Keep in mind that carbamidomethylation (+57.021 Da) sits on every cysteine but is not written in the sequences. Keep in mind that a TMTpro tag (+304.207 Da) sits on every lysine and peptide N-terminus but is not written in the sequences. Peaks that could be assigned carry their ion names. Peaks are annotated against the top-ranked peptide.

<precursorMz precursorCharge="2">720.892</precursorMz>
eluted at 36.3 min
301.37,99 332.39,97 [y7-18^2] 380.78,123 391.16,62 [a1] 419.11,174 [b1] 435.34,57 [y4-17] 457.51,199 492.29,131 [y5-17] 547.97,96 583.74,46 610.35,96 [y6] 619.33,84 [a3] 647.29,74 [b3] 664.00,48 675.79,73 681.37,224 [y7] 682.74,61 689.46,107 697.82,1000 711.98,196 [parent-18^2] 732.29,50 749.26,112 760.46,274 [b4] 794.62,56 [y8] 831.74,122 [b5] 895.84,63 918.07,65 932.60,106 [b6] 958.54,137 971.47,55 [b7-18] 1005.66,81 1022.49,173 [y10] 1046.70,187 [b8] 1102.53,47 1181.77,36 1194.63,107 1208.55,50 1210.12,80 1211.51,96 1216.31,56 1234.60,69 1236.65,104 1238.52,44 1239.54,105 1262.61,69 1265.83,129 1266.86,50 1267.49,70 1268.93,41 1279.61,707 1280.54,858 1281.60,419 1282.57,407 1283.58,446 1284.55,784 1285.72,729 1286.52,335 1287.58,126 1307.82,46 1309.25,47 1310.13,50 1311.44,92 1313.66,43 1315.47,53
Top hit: NT(fo)VIATGGYGR
Est. probability: 0.90
Lower-ranked matches: none
Elemental formula: C56[13C]7H102N16[15N]2O20
Backbone bonds with an ion: 6 of 10
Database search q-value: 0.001
Source protein: Succinate dehydrogenase [ubiquinone] flavoprotein subunit, mitochondrial (Sdha, Q8K2B3)
Residues: 251-261
Species: Mus musculus
Observed mass: 1439.769 Da

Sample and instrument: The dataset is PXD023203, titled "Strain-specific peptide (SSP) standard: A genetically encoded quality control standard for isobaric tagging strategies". The sample comes from Mus musculus. Experimental condition: material: liver; mixed channels: liver from 8 mouse strains (129S1/SvImJ, A/J, C57BL/6J, CAST/EiJ, NOD/ShiLtJ, NZO/HlLtJ, PWK/PhJ, WSB/EiJ). Peptides were generated by digestion with trypsin. Measured on Orbitrap Eclipse (CID). Fragments were measured at unit resolution, so match them within 0.5 m/z.